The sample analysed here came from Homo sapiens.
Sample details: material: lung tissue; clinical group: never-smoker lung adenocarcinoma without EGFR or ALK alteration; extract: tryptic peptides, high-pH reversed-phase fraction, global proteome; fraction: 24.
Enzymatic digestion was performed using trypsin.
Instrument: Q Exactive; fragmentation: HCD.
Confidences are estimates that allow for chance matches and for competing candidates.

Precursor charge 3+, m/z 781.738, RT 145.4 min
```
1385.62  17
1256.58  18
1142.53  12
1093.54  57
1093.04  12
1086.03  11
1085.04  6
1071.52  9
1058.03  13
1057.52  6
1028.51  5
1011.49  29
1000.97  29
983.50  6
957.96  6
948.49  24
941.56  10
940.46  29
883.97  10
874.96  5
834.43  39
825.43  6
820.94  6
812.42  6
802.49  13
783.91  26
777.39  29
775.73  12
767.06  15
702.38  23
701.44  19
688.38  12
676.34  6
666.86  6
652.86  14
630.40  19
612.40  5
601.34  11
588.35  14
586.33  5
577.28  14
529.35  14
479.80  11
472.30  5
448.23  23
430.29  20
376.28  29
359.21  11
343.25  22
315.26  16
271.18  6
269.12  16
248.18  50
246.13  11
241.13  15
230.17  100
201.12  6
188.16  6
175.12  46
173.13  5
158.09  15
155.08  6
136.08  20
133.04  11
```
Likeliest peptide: (tmt)-LSVTATRENMAYTVEC(cam)LR - firm
Mods: a TMT 6/10/11-plex tag on the N-terminus and carbamidomethylation on C16
Calculated monoisotopic mass: 2342.1925 Da
Share of listed intensity explained: 68%
Cleavages seen: 17 of 17
From protein: Cytochrome b-c1 complex subunit 2, mitochondrial (UQCRC2, P22695)
Residues: 110-127
Taxon: Homo sapiens
Precursor neutral mass: 2342.192 Da
Explained peaks: 175.12: y1, 448.23: y3, 577.28: y4, 676.34: y5, 777.39: y6, 940.46: y7, 1011.49: y8, 1142.53: y9, 1256.58: y10, 1385.62: y11, 1000.97: y17²⁺, 343.25: b1, 430.29: b2, 529.35: b3, 630.40: b4, 701.44: b5, 802.49: b6, 479.80: b7²⁺, 601.34: b9²⁺, 666.86: b10²⁺, 702.38: b11²⁺, 783.91: b12²⁺, 834.43: b13²⁺, 883.97: b14²⁺, 948.49: b15²⁺, 1028.51: b16²⁺, 1085.04: b17²⁺, 158.09: y1-NH3, 271.18: y2-NH3, 612.40: b4-H2O, 941.56: b7-NH3, 825.43: b13-H2O²⁺, 874.96: b14-H2O²⁺, 315.26: a1, 775.73: precursor-H2O³⁺, 173.13: int. VT-CO, 201.12: int. VT, 133.04: immonium C(cam), 136.08: immonium Y, 230.17: whole tag